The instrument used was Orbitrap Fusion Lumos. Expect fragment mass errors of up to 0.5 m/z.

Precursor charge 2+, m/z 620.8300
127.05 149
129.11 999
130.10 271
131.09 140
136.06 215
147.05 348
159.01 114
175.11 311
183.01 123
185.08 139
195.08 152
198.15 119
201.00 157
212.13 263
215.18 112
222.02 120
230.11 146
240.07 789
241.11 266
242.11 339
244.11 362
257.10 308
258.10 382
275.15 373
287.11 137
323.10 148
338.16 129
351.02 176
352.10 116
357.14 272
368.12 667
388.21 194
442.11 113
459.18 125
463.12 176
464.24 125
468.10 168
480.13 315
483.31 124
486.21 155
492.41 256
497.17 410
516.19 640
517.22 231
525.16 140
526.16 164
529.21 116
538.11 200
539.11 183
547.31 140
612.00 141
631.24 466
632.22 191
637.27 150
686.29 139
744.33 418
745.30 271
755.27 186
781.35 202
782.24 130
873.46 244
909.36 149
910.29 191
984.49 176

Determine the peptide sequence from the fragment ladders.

At charge 2+, a precursor m/z of 620.8300 gives a neutral mass of 1239.645 Da.

y ions, from the C-terminus, starting at water plus a proton (19.018):
y1 147.05: +128.03 = K/Q
y2 275.15: +128.10 = K/Q
y3 388.21: +113.06 = L/I
y4 459.18: +70.97 = A
y5 516.19: +57.01 = G
y6 631.24: +115.05 = D
y7 744.33: +113.09 = L/I
y8 873.46: +129.13 = E
Delta (MH+ - last y): 367.19 = residues left unassigned

The b-ion series, read from the N-terminus, with a start of 1.007 (one proton):
b? 240.07: +239.06 = residues left unassigned
b? 368.12: +128.05 = K/Q
b? 497.17: +129.05 = E

These singly charged ions give only part of the sequence: {239.06}(K/Q)ELDGAL(K/Q)(K/Q). Leu and Ile weigh the same, so both are written L.

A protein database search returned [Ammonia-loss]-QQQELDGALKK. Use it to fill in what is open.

The gap of 239.06 is [Ammonia-loss]-QQ, calculated 239.091.
The peptide's calculated mass is 1239.646 Da.

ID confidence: 0.99
Ions assigned:
m/z 129.11: y(1)-H2O
m/z 147.05: y(1)
m/z 212.13: a(2)
m/z 222.02: b(2)-H2O
m/z 240.07: b(2)
m/z 257.10: y(2)-H2O
m/z 275.15: y(2)
m/z 351.02: b(3)-NH3
m/z 368.12: b(3)
m/z 388.21: y(3)
m/z 459.18: y(4)
m/z 480.13: b(4)-NH3
m/z 497.17: b(4)
m/z 516.19: y(5)
m/z 517.22: y(5) M+1
m/z 612.00: parent-H2O^2+
m/z 631.24: y(6)
m/z 632.22: y(6) M+1
m/z 744.33: y(7)
m/z 873.46: y(8)
m/z 984.49: y(9)-NH3